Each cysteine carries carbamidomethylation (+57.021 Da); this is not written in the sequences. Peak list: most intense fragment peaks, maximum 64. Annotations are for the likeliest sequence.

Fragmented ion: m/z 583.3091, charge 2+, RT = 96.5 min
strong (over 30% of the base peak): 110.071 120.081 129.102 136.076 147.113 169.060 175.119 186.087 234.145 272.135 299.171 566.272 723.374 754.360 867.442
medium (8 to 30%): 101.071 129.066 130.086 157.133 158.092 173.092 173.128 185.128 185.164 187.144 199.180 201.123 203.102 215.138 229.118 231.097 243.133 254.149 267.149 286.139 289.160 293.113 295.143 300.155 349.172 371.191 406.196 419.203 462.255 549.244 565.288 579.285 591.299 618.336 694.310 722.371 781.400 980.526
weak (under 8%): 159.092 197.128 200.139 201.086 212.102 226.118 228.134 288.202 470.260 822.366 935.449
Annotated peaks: imm. Q at 101.07; y1-18 at 129.10; y1-17 at 130.09; imm. Y at 136.08; y1 at 147.11; a2 at 158.09; b2-17 at 169.06; b2 at 186.09; y2 at 234.15; b3 at 299.17; y3 at 349.17; internal LYE at 406.20; y4 at 462.26; y5 at 591.30; y6 at 754.36; y7 at 867.44; y8 at 980.53
Possible peptides:
1. GQLLYEIDSK (50%)
2. GQILYEIDSK (50%)
I/L variants: identical fragment masses.
Observed mass: 1164.604 Da

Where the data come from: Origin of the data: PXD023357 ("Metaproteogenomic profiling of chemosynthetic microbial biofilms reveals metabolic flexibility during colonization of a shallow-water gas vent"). The sample: organism: microbial mat metagenome (Epsilon- and Gammaproteobacteria); material: filamentous microbial biofilm; setting: shallow-water marine gas vent, about 3 m depth; extract: total protein, Laemmli buffer and urea, in-gel trypsin digest; method: label-free nanoLC-MS/MS, C18, Q Exactive HF, data-dependent acquisition. The proteins were cleaved with trypsin.